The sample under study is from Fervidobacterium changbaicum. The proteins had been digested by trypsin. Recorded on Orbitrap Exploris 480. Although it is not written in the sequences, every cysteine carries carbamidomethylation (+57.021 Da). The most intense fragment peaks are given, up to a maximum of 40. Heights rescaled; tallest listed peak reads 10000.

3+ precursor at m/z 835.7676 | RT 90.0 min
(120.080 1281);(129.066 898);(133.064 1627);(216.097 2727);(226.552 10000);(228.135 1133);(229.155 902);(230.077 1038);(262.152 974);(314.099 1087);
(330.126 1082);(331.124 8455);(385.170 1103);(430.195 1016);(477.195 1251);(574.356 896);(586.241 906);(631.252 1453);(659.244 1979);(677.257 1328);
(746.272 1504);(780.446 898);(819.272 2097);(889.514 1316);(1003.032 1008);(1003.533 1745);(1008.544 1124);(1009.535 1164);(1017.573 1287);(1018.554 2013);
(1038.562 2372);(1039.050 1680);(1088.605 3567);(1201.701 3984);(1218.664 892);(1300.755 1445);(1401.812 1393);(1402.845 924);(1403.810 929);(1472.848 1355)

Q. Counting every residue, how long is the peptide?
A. 25 amino acid residues.

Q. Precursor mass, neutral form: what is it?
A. By the relation M = (m/z − 1.00728) × 3, M is 2504.281 Da.

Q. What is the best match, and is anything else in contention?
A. TNDVAGDGTTTATVLAQAMIKEGLK 0.99

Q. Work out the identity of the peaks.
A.
  129.066 int(AG)
  216.097 b2
  228.135 int(VAG)
  230.077 int(ND)
  314.099 b3-NH3
  331.124 b3
  430.195 b4
  574.356 y5
  889.514 y8
  1003.032 y20++
  1003.533 y20++ M+1
  1017.573 y9
  1038.562 y21++
  1088.605 y10
  1201.701 y11
  1300.755 y12
  1401.812 y13
  1472.848 y14

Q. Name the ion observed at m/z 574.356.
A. The peak at m/z 574.356 comes from y5, that is, the last 5 residues (KEGLK), charge 1+.